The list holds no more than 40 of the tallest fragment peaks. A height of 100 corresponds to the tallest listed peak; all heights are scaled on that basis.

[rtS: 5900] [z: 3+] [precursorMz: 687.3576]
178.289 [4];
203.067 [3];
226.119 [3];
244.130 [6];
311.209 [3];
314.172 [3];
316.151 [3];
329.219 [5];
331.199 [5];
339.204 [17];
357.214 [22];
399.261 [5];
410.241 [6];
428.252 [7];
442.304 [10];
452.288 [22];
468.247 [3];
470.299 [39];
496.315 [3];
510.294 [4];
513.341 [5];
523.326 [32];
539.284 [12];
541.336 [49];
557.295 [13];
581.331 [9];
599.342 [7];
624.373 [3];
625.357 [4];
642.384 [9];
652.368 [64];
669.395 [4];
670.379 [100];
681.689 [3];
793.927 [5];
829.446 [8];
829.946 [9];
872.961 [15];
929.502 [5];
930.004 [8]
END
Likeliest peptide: SDLSADINEHLIVE[+14.0157]LYSK (prob. 15%) or SDLSADINE[+14.0157]HLIVELYSK (prob. 15%) or SDLSAD[+14.0157]INEHLIVELYSK (prob. 5%) or anything else (prob. 65%)
The fragments leave the site open.
Neutral mass: 2059.051 Da
Peak annotations under the best match:
- y15^2, 872.961
- y14^2 M+1, 829.946
- y14^2, 829.446
- y16^2 M+1, 930.004
- y13^2, 793.927
- y16^2, 929.502
- y4, 510.294
- b2, 203.067
- b3, 316.151
- precursor-NH3^3, 681.689

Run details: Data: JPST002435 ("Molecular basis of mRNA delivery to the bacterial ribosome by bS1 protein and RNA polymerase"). The sample material stems from Escherichia coli. Experimental condition: fraction: peptide SEC fraction 8. The proteins underwent trypsin digestion. Spectra were acquired by HCD fragmentation; the instrument was Orbitrap Fusion Lumos.